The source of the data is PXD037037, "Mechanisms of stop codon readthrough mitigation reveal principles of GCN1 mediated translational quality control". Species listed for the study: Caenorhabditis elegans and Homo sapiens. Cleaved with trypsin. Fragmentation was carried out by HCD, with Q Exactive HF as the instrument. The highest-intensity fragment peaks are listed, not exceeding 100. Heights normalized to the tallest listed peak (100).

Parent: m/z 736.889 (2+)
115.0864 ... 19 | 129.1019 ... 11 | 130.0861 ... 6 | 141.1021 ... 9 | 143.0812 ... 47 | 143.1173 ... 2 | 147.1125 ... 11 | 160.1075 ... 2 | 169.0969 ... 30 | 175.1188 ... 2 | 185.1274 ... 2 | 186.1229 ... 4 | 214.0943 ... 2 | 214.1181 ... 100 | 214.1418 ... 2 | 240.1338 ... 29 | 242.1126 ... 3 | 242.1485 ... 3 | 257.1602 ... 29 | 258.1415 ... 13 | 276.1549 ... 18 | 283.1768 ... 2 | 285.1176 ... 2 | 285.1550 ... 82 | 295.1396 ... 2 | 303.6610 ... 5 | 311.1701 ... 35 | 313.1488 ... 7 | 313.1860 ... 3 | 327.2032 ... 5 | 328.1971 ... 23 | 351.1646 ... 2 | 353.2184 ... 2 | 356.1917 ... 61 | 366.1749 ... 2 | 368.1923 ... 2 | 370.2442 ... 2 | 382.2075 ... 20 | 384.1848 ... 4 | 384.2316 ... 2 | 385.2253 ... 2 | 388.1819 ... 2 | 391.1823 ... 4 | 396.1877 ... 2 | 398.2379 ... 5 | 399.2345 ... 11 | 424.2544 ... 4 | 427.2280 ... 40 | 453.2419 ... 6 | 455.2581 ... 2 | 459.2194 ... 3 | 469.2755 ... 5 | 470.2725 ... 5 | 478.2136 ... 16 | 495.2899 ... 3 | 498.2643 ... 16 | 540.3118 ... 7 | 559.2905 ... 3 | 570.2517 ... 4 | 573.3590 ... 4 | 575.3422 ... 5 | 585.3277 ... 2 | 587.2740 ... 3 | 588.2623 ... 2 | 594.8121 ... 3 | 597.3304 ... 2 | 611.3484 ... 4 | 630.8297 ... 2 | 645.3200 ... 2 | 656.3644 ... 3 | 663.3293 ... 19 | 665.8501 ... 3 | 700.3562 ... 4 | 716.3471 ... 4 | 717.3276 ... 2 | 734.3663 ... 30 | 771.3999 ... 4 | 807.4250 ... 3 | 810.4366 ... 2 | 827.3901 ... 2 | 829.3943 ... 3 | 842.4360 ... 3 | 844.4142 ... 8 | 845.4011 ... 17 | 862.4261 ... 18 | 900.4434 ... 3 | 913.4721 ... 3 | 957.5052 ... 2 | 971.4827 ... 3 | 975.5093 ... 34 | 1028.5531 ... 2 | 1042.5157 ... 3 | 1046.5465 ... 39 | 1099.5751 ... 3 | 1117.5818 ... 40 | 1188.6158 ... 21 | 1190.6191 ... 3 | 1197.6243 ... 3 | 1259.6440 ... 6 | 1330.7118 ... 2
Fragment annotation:
214.1181 → b3
285.1550 → b4
356.1917 → b5
143.0812 → b2
427.2280 → b6
1117.5818 → y10
1046.5465 → y9
975.5093 → y8
734.3663 → y6
257.1602 → a4
328.1971 → a5
1188.6158 → y11
115.0864 → a2
663.3293 → y5
862.4261 → y7
276.1549 → y2
845.4011 → y7-NH3
498.2643 → b7
478.2136 → y4
258.1415 → y2-H2O
129.1019 → y1-H2O
399.2345 → a6
147.1125 → y1
844.4142 → y7-H2O
130.0861 → y1-NH3
470.2725 → a7
327.2032 → int AAAL
611.3484 → b8
391.1823 → y3
186.1229 → a3
313.1860 → int ALQ
665.8501 → y13^2
459.2194 → int AK[Carbamidomethyl]SD
559.2905 → y10^2
594.8121 → y11^2
242.1485 → int LQ
1099.5751 → y10-H2O
1197.6243 → b13
388.1819 → int K[Carbamidomethyl]SD
957.5052 → y8-H2O
645.3200 → y5-H2O
185.1274 → int AL
Candidate: AAAAAAALQAK[Carbamidomethyl]SDEK
ID confidence: fairly confident, 90%
Formula: C61H105N19O23
Theoretical neutral mass: 1471.7631 Da
Bond coverage: 13 of 14
Species: Homo sapiens
Residues the ladder does not order: none